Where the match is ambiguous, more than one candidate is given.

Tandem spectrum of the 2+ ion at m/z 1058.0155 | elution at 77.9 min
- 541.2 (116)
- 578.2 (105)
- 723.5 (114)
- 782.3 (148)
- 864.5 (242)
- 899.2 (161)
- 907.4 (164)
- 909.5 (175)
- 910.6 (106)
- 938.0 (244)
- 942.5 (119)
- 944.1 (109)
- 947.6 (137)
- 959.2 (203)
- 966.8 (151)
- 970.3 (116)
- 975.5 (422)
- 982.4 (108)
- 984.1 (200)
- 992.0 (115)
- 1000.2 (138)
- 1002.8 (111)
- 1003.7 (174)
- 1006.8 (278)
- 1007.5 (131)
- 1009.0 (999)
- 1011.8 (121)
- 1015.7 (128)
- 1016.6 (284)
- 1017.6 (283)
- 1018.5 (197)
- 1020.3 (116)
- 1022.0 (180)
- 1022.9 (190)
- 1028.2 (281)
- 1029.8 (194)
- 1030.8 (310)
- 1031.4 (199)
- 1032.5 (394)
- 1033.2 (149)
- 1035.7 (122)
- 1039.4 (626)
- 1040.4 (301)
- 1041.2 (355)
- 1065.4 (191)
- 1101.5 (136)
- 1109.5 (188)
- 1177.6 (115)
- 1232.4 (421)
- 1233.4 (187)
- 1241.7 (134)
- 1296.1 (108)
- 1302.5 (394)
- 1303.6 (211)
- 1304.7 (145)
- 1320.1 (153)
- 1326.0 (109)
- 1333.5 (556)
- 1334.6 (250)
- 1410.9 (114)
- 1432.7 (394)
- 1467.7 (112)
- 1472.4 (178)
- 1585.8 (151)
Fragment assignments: 907.4: y7+ | 1020.3: y8+ | 1232.4: y10+ | 1333.5: y11+ | 1432.7: y12+ | 782.3: b7+ | 1585.8: b14+ | 1233.4: y10+ isotope | 1334.6: y11+ isotope
Best hit: LQNLDVVTPDLFDN(deam)GYYK
Reliability: 0.55
Other candidates: none found
Neutral mass: 2114.016 Da

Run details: Protein digestion was performed with trypsin. MS/MS fragmentation: CID. Expect fragment mass errors of up to 0.5 m/z.